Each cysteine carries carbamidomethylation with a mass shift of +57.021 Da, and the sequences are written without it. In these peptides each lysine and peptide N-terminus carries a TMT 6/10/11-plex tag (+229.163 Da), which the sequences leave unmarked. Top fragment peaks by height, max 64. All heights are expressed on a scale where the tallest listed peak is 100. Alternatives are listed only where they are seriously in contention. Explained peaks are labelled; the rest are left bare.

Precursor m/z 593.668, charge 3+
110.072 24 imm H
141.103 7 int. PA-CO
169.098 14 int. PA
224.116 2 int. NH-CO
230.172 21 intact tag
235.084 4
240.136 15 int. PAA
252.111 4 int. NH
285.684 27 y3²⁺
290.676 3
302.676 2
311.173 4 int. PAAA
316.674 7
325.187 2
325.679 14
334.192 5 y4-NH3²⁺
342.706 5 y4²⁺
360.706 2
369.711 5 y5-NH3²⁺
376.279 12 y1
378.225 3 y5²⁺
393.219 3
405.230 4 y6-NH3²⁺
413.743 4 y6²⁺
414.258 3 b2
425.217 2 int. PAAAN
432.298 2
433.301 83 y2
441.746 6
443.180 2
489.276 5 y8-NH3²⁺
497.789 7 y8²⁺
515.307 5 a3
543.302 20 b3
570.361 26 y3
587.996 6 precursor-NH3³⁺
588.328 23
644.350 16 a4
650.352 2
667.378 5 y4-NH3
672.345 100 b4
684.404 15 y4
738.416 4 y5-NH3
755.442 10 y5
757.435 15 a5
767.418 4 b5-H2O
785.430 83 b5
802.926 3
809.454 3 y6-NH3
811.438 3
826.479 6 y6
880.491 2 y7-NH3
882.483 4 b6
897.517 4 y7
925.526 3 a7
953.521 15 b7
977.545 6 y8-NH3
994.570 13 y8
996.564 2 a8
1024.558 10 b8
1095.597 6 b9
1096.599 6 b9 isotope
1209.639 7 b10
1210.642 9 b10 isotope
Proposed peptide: PSEEIPAAANHGK - almost certain
Mods: only the fixed ones; Backbone bonds with an ion: 11 of 12; Species: Desulfitobacterium hafniense; Observed mass: 1777.982 Da; Order not shown by the fragments: P1-S2

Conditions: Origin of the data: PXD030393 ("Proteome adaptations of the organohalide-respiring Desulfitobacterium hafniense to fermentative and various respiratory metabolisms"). The sample is from Desulfitobacterium hafniense DCB-2. Experimental condition: strain: DCB-2; material: cells; extract: OFF-Gel peptide fraction; fraction: 05. Protein digestion was performed with trypsin. Acquired on Orbitrap Fusion Lumos with HCD.